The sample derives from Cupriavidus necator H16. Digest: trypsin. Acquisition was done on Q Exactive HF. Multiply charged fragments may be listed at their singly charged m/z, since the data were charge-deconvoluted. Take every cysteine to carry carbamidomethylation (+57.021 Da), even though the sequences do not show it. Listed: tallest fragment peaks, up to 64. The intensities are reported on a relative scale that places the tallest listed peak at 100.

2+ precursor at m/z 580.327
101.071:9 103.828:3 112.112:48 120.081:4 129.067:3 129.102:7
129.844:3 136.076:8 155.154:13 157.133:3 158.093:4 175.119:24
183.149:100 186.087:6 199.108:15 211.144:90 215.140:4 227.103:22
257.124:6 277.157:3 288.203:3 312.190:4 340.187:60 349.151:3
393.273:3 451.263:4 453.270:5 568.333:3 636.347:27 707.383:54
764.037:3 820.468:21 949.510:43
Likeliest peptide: (+26)-IAEIAGQYLR [70%]; else (+26)-LAEIAGQYLR [20%]
The I/L forms fit the peaks equally well.
Precursor neutral mass: 1158.639 Da
Peak assignments for the first candidate: [(183.149, "a2"), (211.144, "b2"), (340.187, "b3"), (707.383, "y6"), (112.112, "a1"), (949.510, "y8"), (636.347, "y5"), (175.119, "y1"), (820.468, "y7"), (101.071, "imm(Q)"), (136.076, "imm(Y)"), (257.124, "int(AGQ)"), (186.087, "int(GQ)"), (453.270, "b4"), (158.093, "y1-NH3"), (312.190, "a3"), (451.263, "y3"), (288.203, "y2"), (129.067, "int(AG)"), (349.151, "int(GQY)")]